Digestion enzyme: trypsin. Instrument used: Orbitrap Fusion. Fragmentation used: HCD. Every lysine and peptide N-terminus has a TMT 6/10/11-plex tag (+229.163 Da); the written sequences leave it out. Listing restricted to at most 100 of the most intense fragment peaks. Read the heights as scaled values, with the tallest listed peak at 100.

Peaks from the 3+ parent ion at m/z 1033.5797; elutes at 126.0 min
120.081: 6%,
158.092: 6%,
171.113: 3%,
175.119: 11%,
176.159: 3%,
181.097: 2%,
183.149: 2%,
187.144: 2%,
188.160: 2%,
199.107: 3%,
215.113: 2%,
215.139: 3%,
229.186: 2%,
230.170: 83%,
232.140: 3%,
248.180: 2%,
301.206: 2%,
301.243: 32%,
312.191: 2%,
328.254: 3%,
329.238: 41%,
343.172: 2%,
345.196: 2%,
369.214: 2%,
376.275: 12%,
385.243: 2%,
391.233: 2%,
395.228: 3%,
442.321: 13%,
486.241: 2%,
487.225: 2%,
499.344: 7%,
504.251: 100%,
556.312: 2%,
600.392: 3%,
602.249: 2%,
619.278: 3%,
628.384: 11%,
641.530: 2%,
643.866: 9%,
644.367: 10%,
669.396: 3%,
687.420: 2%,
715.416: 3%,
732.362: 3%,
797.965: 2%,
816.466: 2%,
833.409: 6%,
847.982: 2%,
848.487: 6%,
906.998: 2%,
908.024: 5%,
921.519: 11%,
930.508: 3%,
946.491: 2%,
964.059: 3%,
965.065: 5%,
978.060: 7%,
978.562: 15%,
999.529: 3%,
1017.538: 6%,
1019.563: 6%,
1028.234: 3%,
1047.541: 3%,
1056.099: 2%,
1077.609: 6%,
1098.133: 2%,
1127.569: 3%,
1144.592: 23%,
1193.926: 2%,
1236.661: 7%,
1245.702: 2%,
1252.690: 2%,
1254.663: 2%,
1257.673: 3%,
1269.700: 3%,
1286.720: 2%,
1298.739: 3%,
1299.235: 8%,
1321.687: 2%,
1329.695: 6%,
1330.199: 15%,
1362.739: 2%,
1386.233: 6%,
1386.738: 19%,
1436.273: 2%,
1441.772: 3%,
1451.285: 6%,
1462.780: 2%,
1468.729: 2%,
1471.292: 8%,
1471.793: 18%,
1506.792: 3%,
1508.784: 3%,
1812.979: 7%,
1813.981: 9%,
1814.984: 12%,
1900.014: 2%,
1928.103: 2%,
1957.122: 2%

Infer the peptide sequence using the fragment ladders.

At charge 3+, a precursor m/z of 1033.5797 gives a neutral mass of 3097.717 Da.

y fragments, read from the C-terminus, starting with one water and one proton (19.018):
y1 175.119: +156.101 = R
y2 232.140: +57.021 = G
y ion 504.251: +272.111 = a gap of unknown composition
y ion 619.278: +115.027 = D
y ion 732.362: +113.084 = L/I
y ion 833.409: +101.047 = T
y ion 946.491: +113.082 = L/I
y ion 1047.541: +101.050 = T
y ion 1144.592: +97.051 = P
y ion 1257.673: +113.081 = L/I
y ion 1812.979: +555.306 = a gap of unknown composition
Taking the last y ion from MH+ leaves 1285.75 = a gap of unknown composition

Stepping through the b ions from the N-terminus, beginning from a proton (1.007):
b1 329.238: +328.231 = V with the terminal +229.16
b2 442.321: +113.083 = L/I
b3 499.344: +57.023 = G
b4 628.384: +129.040 = E
b5 715.416: +87.032 = S
b6 816.466: +101.050 = T
b7 930.508: +114.042 = N
b8 1017.538: +87.030 = S
b10 1286.720: +269.182 = a gap that fits L/I + R (order open)

So far the sequence reads VLGESTNS{269.182}{555.306}LPTLTLD{272.111}GR, with masses in place of the unread parts. Any L could be I.

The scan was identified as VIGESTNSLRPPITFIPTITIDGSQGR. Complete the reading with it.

269.182: LR, 269.185 by calculation
555.306: PPITF, 555.306 by calculation
272.111: GSQ, 272.112 by calculation
Whole peptide: calculated 3097.697 Da, measured 3097.717.

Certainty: 90%
Peaks accounted for:
* 175.119 = y1
* 232.140 = y2
* 504.251 = y5
* 619.278 = y6
* 732.362 = y7
* 833.409 = y8
* 946.491 = y9
* 1047.541 = y10
* 1144.592 = y11
* 1257.673 = y12
* 1812.979 = y17
* 906.998 = y17^2
* 329.238 = b1
* 442.321 = b2
* 499.344 = b3
* 628.384 = b4
* 715.416 = b5
* 816.466 = b6
* 930.508 = b7
* 1017.538 = b8
* 1286.720 = b10
* 643.866 = b10^2
* 847.982 = b14^2
* 921.519 = b15^2
* 978.060 = b16^2
* 158.092 = y1-NH3
* 215.113 = y2-NH3
* 343.172 = y3-NH3
* 486.241 = y5-H2O
* 487.225 = y5-NH3
* 602.249 = y6-NH3
* 1127.569 = y11-NH3
* 1386.738 = y13-H2O
* 999.529 = b8-H2O
* 1269.700 = b10-NH3
* 301.243 = a1
* 600.392 = a4
* 687.420 = a5
* 171.113 = int. IG
* 181.097 = int. PT-H2O
* 187.144 = int. IT-CO
* 199.107 = int. PT
* 215.139 = int. IT
* 312.191 = int. PIT
* 556.312 = int. PPITF
* 669.396 = int. PPITFI
* 120.081 = immonium F
* 230.170 = cleaved tag
* 644.367 = b10^2 M+1
* 978.562 = b16^2 M+1
* 1813.981 = y17 M+1
* 1814.984 = y17 M+2